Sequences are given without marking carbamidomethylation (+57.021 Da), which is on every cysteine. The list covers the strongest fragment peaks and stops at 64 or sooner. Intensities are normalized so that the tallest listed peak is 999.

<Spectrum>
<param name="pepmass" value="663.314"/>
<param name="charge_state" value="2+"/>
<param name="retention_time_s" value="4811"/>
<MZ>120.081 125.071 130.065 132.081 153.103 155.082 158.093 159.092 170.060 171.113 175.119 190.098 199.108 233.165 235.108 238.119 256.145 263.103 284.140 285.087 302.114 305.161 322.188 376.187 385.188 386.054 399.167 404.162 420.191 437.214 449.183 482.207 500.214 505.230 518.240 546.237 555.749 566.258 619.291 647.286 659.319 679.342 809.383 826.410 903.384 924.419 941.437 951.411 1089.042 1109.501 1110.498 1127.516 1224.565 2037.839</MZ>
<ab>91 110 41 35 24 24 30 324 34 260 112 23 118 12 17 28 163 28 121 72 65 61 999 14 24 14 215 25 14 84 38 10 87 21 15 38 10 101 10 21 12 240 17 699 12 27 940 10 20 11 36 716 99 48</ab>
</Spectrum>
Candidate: TPWDFLEDFR, probability 99%
Modified residues: none
Chemical formula: C63H84N14O18
Theoretical neutral mass: 1324.6088 Da
Share of listed intensity explained: 91%
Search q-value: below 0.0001
Peak annotations: immonium F = 120.081, y1-NH3 = 158.093, immonium W = 159.092, a2 = 171.113, y1 = 175.119, b2 = 199.108, DF-CO internal = 235.108, PW-CO internal = 256.145, DF internal = 263.103, PW internal = 284.140, WD internal = 302.114, y2-NH3 = 305.161, y2 = 322.188, DFL internal = 376.187, b3 = 385.188, PWD internal = 399.167, y3-NH3 = 420.191, y3 = 437.214, WDF internal = 449.183, b4-H2O = 482.207, b4 = 500.214, DFLE internal = 505.230, PWDF internal = 546.237, y8-NH3++ = 555.749, y4 = 566.258, a5 = 619.291, b5 = 647.286, PWDFL internal = 659.319, y5 = 679.342, y6-NH3 = 809.383, y6 = 826.410, y7-NH3 = 924.419, y7 = 941.437, y8-H2O = 1109.501, y8-NH3 = 1110.498, y8 = 1127.516, y9 = 1224.565

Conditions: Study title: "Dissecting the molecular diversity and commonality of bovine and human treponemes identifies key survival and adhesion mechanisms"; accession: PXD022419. The sample: organism: Treponema phagedenis; material: cell pellet. For digestion, trypsin was used. Instrument of acquisition: Q Exactive.